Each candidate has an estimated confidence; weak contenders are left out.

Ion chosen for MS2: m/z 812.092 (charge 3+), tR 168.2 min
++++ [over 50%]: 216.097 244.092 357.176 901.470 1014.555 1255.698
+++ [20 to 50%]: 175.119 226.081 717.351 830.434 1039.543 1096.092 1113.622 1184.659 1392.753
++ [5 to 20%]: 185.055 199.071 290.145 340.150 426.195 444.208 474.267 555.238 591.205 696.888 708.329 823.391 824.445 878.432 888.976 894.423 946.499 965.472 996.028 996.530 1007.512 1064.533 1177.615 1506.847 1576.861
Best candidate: NELSVDEAALHAAVIAINEAIDR
Conf.: firm
Intensity explained: 85%
Backbone bonds with an ion: 16 of 22
From protein: Ras GTPase-activating-like protein IQGAP1 (IQGAP1, P46940)
Taxon: Homo sapiens
Measured neutral mass: 2433.254 Da
Order not fixed by the main ion series: N1-E2, E7-L10, N18-E19, A20-I21
Ion assignments:
y1+	175.119
a2+	216.097
b2-H2O+	226.081
b2+	244.092
y2+	290.145
b3-NH3+	340.150
b3+	357.176
b4-H2O+	426.195
b4+	444.208
y4+	474.267
y13++	696.888
y6+	717.351
y7+	830.434
y17++	888.976
y8+	901.470
y18++	946.499
y19++	996.028
y19++ isotope	996.530
b20-H2O++	1007.512
y9+	1014.555
y20++	1039.543
y21++	1096.092
y10+	1113.622
y11+	1184.659
y12+	1255.698
y13+	1392.753

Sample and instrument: Derived from Homo sapiens. Recorded for this sample: material: monocyte culture supernatant (secretome); method: SDS-PAGE in-gel digest, nanoLC-MS/MS Q Exactive HCD, label-free. Precursor fragmentation: HCD.